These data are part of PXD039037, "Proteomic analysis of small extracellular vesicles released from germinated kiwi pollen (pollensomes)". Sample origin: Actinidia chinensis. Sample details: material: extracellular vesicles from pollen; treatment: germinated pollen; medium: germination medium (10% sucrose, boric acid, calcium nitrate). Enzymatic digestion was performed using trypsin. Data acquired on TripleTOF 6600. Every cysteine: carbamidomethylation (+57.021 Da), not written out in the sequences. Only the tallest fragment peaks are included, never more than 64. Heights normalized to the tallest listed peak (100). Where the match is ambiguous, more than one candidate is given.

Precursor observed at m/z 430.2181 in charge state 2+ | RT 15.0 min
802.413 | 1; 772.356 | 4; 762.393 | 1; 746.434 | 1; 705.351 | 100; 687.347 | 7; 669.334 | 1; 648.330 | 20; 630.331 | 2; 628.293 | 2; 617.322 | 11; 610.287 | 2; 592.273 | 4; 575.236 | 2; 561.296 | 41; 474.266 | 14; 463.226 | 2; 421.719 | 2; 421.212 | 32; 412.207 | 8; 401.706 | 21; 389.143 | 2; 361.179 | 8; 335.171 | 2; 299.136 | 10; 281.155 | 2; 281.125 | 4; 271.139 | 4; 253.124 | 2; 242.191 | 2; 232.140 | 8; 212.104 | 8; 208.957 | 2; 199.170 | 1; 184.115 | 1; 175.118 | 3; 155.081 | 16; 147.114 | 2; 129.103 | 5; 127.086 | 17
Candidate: GPGSSLEGR 99%
Modifications: none; Monoisotopic mass: 858.4195 Da; Protein match: Pectinesterase (CEY00_Acc02758, A0A2R6RR27); Protein's organism: Actinidia chinensis; Observed mass: 858.422 Da; Stretches of unproven order: none
Ion assignments: y7 (705.35), y5 (561.30), precursor-H2O^2 (421.21), y8^2 (401.71), y6 (648.33), a2 (127.09), b2 (155.08), y4 (474.27), b4 (299.14), y3 (361.18), y2 (232.14), b3 (212.10), y7-H2O (687.35), b4-H2O (281.13), a4 (271.14), y1 (175.12), b7 (628.29), b7-H2O (610.29), y5^2 (281.16), y8 (802.41)